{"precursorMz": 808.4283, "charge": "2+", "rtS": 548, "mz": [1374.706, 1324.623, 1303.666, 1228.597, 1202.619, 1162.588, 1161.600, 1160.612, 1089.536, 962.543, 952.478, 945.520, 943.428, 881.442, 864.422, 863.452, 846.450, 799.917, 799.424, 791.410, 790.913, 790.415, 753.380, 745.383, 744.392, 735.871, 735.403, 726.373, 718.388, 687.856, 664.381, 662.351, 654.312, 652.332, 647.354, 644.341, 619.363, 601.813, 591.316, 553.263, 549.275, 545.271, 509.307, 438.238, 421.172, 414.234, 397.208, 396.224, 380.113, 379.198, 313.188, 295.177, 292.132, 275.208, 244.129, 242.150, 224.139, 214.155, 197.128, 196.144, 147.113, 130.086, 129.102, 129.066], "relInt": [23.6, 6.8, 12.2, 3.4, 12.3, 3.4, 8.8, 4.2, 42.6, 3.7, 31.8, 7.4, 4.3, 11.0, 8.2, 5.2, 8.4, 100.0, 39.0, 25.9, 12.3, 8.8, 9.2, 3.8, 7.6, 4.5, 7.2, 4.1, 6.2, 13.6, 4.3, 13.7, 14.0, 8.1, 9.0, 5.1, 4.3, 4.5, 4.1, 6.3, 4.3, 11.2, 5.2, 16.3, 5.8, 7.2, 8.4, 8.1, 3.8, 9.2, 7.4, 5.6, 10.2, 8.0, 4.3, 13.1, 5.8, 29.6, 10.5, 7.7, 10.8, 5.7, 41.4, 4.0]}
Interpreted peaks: 129.102 [y1-H2O], 130.086 [y1-NH3], 147.113 [y1], 214.155 [a2], 224.139 [b2-H2O], 242.150 [b2], 275.208 [y2], 292.132 [int(M(+31.99)K)], 295.177 [b3-H2O], 313.188 [b3], 380.113 [int(TDM(+31.99))], 396.224 [b4-H2O], 397.208 [b4-NH3], 414.234 [b4], 438.238 [y3], 509.307 [b5-H2O], 545.271 [y9²⁺], 553.263 [y4], 601.813 [y10²⁺], 647.354 [b6-NH3], 652.332 [y11²⁺], 654.312 [y5], 664.381 [b6], 687.856 [y12²⁺], 718.388 [b7-NH3], 726.373 [b13-H2O²⁺], 744.392 [y13²⁺], 753.380 [y6], 799.424 [precursor-H2O²⁺], 799.917 [precursor-NH3²⁺], 846.450 [b8-NH3], 881.442 [y7], 945.520 [b9-NH3], 952.478 [y8], 962.543 [b9], 1089.536 [y9], 1160.612 [b11-H2O], 1161.600 [b11-NH3], 1202.619 [y10], 1303.666 [y11], 1324.623 [b12-NH3], 1374.706 [y12]
Ranking:
- QIATLHAQVTDM(+31.99)KK (confidence 90%)
Modified residues: dioxidation on M12
Mass error: +1.3 ppm
Intensity explained: 79%
Backbone bonds with an ion: 13 of 13
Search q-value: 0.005
Observed mass: 1614.842 Da
Residues whose order the peaks leave open: none

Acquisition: Conditions of this sample: strain: H9c2. Enzyme used for proteolysis: trypsin. Fragmentation mode: HCD.